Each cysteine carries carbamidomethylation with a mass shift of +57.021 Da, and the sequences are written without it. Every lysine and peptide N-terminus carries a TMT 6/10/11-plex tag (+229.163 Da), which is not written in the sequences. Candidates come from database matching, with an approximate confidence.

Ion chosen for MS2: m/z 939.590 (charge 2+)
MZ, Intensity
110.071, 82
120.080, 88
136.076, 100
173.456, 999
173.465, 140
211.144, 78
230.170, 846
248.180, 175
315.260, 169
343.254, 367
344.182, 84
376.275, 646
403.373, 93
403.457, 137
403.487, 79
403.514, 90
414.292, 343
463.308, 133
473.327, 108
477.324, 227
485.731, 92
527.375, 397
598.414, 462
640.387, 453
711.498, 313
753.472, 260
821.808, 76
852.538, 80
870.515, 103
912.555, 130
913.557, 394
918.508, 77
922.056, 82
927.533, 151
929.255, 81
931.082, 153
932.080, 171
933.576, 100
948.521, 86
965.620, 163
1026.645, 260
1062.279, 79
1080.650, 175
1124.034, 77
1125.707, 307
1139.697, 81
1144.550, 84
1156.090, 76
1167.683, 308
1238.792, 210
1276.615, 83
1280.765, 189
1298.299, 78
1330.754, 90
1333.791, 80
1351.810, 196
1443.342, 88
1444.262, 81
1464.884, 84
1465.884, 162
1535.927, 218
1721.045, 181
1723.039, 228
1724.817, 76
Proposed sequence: IALALSDLVIYTK
Confidence: firm, 99%
Mods: only the fixed ones
Molecular formula: C83[13C]8H154N16[15N]2O23
Calculated monoisotopic mass: 1877.1643 Da
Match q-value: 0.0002
Protein match: 1-phosphatidylinositol 4,5-bisphosphate phosphodiesterase zeta-1 (PLCZ1, Q86YW0)
Protein's organism: Homo sapiens
Measured neutral mass: 1877.165 Da
Residues whose order the peaks leave open: none
Interpreted peaks: y1 376.28 | y2 477.32 | y3 640.39 | y4 753.47 | y5 852.54 | y6 965.62 | y7 1080.65 | y8 1167.68 | y9 1280.77 | y10 1351.81 | y11 1464.88 | y12 1535.93 | b1 343.25 | b2 414.29 | b3 527.38 | b4 598.41 | b5 711.50 | b7 913.56 | b8 1026.65 | b9 1125.71 | b10 1238.79 | y10-H2O 1333.79 | a1 315.26 | precursor-NH3²⁺ 931.08 | Imm-Y 136.08 | whole tag 230.17

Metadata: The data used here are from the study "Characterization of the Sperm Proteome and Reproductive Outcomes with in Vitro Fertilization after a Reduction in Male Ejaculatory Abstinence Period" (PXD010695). Organism of origin: Homo sapiens. Sample conditions: material: sperm from semen; clinical group: normal. Digested with trypsin. Recorded with HCD fragmentation (instrument: Orbitrap Fusion).